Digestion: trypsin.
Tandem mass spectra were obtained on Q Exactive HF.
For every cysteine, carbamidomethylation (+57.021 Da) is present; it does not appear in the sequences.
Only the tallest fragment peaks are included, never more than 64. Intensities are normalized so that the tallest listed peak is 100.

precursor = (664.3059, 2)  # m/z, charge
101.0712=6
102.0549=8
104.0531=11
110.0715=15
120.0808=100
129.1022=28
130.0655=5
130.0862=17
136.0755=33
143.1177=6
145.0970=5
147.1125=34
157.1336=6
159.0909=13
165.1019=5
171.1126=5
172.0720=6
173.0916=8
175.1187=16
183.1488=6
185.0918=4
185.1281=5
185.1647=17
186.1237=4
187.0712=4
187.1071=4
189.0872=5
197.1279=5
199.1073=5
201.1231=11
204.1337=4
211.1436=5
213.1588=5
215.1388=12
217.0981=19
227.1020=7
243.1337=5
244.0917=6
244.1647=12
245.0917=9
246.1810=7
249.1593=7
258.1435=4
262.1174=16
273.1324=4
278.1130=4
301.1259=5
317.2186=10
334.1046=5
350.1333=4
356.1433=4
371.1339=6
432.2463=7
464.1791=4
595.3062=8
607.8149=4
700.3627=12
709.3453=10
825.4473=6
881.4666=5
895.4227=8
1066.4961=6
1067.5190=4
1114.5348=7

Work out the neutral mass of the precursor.
It is 1326.597 Da, since (m/z − 1.00728) × 2 gives that value.

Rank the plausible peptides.
1. FNGNWNYDAVK	secure

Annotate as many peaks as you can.
120.08 = Imm-F, 147.11 = y1+, 136.08 = Imm-Y, 129.10 = y1-H2O+, 130.09 = y1-NH3+, 262.12 = b2+, 159.09 = Imm-W, 709.35 = y6+, 317.22 = y3+, 245.09 = b2-NH3+, 595.31 = y5+, 895.42 = y7+, 246.18 = y2+, 432.25 = y4+, 143.12 = int(AV-CO), 1066.50 = y9+, 172.07 = int(NG), 301.13 = b3-H2O+, 171.11 = int(AV), 464.18 = int(NYDA), 350.13 = int(YDA), 187.07 = int(DA), 278.11 = int(NY)

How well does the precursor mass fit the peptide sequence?
The error is -1.5 ppm, given a calculated m/z of 664.3069.